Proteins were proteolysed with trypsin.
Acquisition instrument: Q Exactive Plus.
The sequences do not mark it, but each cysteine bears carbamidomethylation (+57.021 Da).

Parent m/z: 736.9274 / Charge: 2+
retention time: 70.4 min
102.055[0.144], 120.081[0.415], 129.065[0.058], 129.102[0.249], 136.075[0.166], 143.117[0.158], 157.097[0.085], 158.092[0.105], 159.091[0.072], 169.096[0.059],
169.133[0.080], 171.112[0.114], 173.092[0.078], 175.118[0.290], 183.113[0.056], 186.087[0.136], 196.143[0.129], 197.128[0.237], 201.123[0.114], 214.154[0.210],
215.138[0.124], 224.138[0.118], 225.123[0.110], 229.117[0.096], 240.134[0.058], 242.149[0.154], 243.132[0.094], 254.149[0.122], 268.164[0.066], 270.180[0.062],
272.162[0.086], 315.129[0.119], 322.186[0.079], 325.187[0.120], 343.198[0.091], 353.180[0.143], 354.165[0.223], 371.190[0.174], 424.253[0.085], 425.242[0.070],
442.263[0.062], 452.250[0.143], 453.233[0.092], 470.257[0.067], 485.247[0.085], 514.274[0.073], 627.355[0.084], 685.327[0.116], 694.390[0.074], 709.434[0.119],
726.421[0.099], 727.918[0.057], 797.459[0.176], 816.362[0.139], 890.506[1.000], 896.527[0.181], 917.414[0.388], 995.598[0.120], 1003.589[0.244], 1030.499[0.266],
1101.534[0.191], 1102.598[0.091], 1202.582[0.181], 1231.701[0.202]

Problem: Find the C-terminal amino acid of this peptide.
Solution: Arginine, symbol R.

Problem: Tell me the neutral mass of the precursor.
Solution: 1471.840 Da, which is the difference m/z − 1.00728 multiplied by 2.

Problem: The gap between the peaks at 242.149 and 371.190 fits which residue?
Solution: Gap: 129.041 | Match: glutamate (E) | Residue mass: 129.043

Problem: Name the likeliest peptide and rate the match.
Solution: QLEVLPVFGITTR, probability 99%

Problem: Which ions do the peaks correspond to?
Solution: 175.118 y1, 694.390 y6, 890.506 y8, 1003.589 y9, 1231.701 y11, 242.149 b2, 371.190 b3, 470.257 b4, 158.092 y1-17, 224.138 b2-18, 225.123 b2-17, 353.180 b3-18, 354.165 b3-17, 452.250 b4-18, 453.233 b4-17, 214.154 a2, 343.198 a3, 442.263 a4, 727.918 p-18^2+, 143.117 internal GI-28, 169.133 internal PV-28, 171.112 internal GI, 197.128 internal PV, 201.123 internal EV-28, 215.138 internal IT, 229.117 internal EV, 243.132 internal LE, 254.149 internal GIT-18, 272.162 internal GIT, 102.055 immonium E, 120.081 immonium F

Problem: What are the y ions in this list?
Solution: y1, y6, y8, y9 and y11.

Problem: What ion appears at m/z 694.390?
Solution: What appears at m/z 694.390 is y6, namely the last 6 residues (FGITTR), charge 1+.

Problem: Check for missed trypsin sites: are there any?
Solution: None present.